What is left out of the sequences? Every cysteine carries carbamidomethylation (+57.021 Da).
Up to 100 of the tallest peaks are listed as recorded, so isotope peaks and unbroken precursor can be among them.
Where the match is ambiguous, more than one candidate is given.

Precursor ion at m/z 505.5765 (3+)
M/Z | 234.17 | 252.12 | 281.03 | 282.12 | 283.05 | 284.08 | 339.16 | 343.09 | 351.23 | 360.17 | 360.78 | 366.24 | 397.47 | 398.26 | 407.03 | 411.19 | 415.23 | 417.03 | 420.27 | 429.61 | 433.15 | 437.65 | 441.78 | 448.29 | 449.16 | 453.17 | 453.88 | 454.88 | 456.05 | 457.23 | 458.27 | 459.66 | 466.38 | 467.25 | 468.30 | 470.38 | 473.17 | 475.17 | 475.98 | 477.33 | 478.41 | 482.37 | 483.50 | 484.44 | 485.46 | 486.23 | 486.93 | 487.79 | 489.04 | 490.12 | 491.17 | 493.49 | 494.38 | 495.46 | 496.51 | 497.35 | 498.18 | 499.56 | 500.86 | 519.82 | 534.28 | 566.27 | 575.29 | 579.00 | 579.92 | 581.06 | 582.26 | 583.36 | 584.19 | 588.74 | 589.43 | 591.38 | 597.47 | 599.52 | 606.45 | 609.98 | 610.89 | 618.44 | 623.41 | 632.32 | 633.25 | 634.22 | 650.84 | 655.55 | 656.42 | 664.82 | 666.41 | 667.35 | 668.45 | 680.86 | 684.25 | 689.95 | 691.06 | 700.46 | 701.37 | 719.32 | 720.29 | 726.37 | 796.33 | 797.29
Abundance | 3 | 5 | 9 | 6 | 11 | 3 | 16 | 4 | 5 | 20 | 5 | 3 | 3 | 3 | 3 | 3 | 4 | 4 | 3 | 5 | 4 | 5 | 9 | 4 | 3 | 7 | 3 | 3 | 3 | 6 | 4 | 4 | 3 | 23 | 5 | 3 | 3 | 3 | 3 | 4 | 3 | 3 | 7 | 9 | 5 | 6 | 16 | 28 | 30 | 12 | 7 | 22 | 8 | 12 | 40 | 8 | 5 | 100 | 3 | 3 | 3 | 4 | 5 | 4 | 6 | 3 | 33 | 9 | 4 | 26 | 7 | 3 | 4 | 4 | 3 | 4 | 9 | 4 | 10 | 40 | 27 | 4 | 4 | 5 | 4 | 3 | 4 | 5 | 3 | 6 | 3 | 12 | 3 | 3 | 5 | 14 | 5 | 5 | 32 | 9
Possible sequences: {"R[+10.0083]GDFFYHSENPK[+8.0142]": "very strong, 99%"}
PTMs: a heavy SILAC label on R1 and a heavy SILAC label on K12
Calculated mass: 1513.7069 Da
Precursor error: +0.5 ppm
Backbone bonds with an ion: 7 of 11
Organism: Homo sapiens
Order not fixed by the main ion series: R1-D3, S8-E9, P11-K12
Peak annotations: {"252.12": "y2", "339.16": "b3", "360.17": "y6++", "366.24": "y3", "441.78": "y7++", "467.25": "b7++", "486.23": "b4", "499.56": "precursor-H2O+++", "582.26": "y5", "583.36": "y5 M+1", "588.74": "y9++", "623.41": "b10-H2O++", "632.32": "b10++", "719.32": "y6", "720.29": "y6 M+1", "796.33": "b6", "797.29": "b6 M+1"}

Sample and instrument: Sampled organism(s): Homo sapiens. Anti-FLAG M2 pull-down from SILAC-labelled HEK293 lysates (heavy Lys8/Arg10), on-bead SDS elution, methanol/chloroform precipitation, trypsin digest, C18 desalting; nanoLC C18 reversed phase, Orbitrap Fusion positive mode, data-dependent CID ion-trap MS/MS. Conditions of this sample: strain: HEK293; material: cells; genotype: stable BZW2 expression; extract: anti-FLAG immunoprecipitation. Digestion protease: trypsin. Fragmentation was carried out by CID, with Orbitrap Fusion as the instrument. Low-resolution MS/MS; allow 0.5 m/z on fragment masses.